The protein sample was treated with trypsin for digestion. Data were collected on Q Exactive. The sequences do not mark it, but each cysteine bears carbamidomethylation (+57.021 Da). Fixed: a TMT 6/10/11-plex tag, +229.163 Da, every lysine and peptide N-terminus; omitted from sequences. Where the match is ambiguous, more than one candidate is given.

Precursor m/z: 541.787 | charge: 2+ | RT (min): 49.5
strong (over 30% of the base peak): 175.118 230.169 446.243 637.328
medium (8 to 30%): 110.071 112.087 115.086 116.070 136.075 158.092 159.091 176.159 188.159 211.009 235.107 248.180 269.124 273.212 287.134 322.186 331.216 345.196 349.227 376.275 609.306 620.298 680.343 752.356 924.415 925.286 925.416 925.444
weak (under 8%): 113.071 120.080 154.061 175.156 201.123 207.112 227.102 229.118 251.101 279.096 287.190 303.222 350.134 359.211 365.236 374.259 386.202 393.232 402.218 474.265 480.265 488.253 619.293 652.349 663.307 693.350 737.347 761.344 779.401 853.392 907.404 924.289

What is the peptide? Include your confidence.
TN[Deamidated]YAVER
Estimated confidence: almost certain

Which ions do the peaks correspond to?
imm R-NH3 at 112.087; imm Y at 136.075; y1-NH3 at 158.092; y1 at 175.118; internal VE-CO at 201.123; internal YA-CO at 207.112; internal VE at 229.118; tag ion at 230.169; internal YA at 235.107; internal N[Deamidated]Y-CO at 251.101; internal N[Deamidated]Y at 279.096; y2-NH3 at 287.134; a1 at 303.222; b1 at 331.216; internal N[Deamidated]YA at 350.134; y3-NH3 at 386.202; b2 at 446.243; y4 at 474.265; b3 at 609.306; y5-NH3 at 620.298; y5 at 637.328; a4 at 652.349; b4 at 680.343; y6 at 752.356

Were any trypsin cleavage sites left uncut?
Count: 0.